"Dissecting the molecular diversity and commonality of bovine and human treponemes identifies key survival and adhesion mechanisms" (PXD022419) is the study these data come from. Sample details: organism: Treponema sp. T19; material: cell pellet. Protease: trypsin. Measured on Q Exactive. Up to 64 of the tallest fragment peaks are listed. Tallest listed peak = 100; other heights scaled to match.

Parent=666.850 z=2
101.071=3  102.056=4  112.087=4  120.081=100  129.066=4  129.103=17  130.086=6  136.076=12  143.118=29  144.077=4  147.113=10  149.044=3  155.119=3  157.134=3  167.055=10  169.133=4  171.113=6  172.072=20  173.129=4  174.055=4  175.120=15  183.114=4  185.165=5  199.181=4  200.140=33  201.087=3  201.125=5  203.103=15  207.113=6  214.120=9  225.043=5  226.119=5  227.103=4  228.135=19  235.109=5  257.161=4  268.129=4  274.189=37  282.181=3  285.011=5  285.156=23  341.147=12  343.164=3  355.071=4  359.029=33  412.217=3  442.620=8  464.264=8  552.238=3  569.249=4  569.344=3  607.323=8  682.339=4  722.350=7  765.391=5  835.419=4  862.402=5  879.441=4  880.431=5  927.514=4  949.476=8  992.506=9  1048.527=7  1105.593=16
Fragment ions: R-NH3 immonium 112.087, F immonium 120.081, a2 144.077, b2 172.072, y1 175.120, a3 257.161, b3-NH3 268.129, y2 274.189, b3 285.156, int. NID 343.164, y5 607.323, y6 722.350, y8 949.476
Top candidate: NGLVNIDFADVR
Estimated confidence: 0.99
PTMs: none
Molecular formula: C58H93N17O19
Calculated mass: 1331.6834 Da
Protein match: Cell division protein FtsZ (ftsZ, A0AA87NPE4)
Residues: 209-220
Measured neutral mass: 1331.685 Da
Stretches of unproven order: N1-G2, N5-I6, F8-D10